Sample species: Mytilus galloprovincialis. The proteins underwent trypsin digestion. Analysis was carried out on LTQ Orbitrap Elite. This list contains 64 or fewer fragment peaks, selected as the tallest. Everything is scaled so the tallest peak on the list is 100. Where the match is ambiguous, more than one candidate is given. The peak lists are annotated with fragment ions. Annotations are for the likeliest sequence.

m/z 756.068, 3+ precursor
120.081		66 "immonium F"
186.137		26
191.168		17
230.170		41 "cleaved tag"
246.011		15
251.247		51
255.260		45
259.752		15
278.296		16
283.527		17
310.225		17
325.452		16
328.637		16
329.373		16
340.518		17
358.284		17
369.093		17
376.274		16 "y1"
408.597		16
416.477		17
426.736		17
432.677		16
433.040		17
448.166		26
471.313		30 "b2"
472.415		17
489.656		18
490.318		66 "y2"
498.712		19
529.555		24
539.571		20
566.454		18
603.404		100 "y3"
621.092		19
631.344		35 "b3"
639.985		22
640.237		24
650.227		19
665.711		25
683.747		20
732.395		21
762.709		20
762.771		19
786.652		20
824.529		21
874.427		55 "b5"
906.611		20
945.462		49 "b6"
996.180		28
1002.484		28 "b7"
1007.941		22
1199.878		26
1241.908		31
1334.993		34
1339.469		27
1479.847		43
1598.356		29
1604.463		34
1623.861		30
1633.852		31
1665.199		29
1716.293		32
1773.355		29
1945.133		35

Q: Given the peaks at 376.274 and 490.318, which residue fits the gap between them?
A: The observed gap, 114.044, agrees with the residue mass of asparagine (N), 114.043.

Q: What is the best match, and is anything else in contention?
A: [TMT6plex]-QLC[Carbamidomethyl]ENAGFDATNILNK[TMT6plex]
Reliability: 99%

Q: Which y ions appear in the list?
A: y1, y2 and y3.